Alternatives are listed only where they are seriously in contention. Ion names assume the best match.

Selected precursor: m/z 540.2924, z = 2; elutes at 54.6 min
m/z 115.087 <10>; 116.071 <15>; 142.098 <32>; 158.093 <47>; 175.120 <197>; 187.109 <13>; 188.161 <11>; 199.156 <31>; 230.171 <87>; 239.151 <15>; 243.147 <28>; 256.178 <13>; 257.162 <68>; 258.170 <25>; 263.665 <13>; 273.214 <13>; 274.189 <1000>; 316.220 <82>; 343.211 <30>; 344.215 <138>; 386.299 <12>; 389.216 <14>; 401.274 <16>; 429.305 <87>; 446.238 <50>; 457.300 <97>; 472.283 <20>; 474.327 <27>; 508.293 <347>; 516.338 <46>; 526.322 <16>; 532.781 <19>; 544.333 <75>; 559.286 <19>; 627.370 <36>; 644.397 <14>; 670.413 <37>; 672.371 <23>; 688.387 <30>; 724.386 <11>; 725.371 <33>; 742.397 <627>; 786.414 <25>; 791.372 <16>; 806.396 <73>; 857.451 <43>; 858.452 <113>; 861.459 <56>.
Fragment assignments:
  158.093 y1-17
  175.120 y1
  230.171 intact tag
  256.178 y2-18
  257.162 y2-17
  274.189 y2
  316.220 a1
  344.215 b1
  389.216 y3
  429.305 a2
  457.300 b2
  508.293 precursor-64^2
  516.338 a3
  526.322 b3-18
  544.333 b3
  559.286 y5-64
  627.370 b4-64
  672.371 y6-64
  742.397 b5-64
  806.396 b5
Proposed peptide: (tmt)-NISM(ox)DVR (near certain, 99%)
Mods: a TMT 6/10/11-plex tag on the N-terminus and oxidation on M4
Calculated mass: 1078.5644 Da
Explained intensity: 80%
Cleavages seen: 6 of 6
Neutral mass: 1078.570 Da
Stretches of unproven order: none

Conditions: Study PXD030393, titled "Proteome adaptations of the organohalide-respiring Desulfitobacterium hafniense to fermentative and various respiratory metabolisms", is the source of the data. Sample origin: Desulfitobacterium hafniense DCB-2. Recorded for this sample: strain: DCB-2; material: cells; extract: OFF-Gel peptide fraction; fraction: 06. The protease used was trypsin. Which instrument and fragmentation? Orbitrap Fusion Lumos and HCD.